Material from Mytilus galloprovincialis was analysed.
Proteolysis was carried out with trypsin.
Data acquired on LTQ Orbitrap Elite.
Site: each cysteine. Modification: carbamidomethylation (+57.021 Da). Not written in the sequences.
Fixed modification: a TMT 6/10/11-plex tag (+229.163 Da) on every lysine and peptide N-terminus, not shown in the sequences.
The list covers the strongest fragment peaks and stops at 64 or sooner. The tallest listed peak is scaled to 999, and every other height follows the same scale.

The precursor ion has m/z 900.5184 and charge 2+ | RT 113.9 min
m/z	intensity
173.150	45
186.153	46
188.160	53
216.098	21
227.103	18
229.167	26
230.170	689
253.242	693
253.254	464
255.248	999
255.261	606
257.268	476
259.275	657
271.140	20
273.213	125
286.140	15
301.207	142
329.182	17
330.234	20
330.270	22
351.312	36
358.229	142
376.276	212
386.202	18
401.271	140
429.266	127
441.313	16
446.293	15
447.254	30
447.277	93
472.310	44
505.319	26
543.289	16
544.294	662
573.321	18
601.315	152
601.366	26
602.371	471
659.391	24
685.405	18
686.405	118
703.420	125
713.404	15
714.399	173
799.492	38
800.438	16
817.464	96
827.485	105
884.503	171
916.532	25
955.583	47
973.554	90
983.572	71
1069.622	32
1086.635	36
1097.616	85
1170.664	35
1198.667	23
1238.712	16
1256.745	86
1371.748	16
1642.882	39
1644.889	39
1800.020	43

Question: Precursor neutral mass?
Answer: By the relation M = (m/z − 1.00728) × 2, M is 1799.022 Da.

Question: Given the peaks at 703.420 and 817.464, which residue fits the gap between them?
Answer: Here the gap is 114.044, a match for asparagine (N) with its residue mass of 114.043.

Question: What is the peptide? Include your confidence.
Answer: AGAN[+0.9840]GLLGVNTPEK - near certain

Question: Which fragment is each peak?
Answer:
230.17: tag ion
271.14: int GVN
273.21: a1
286.14: int N[+0.9840]GL
301.21: b1
330.23: a2
358.23: b2
376.28: y1
401.27: a3
429.27: b3
505.32: y2
544.29: b4
573.32: a5
601.32: b5
602.37: y3
685.41: y4-H2O
686.41: a6
703.42: y4
714.40: b6
799.49: a7
800.44: y5-NH3
817.46: y5
827.49: b7
884.50: b8
916.53: y6
955.58: a9
973.55: y7
983.57: b9
1069.62: a10
1086.64: y8
1097.62: b10
1170.66: a11
1198.67: b11
1256.75: y10
1800.02: precursor

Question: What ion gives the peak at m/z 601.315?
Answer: At m/z 601.315 the ion is b5, which denotes the first 5 residues (AGANG), charge 1+.

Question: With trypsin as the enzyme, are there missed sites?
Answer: Missed cleavages: none.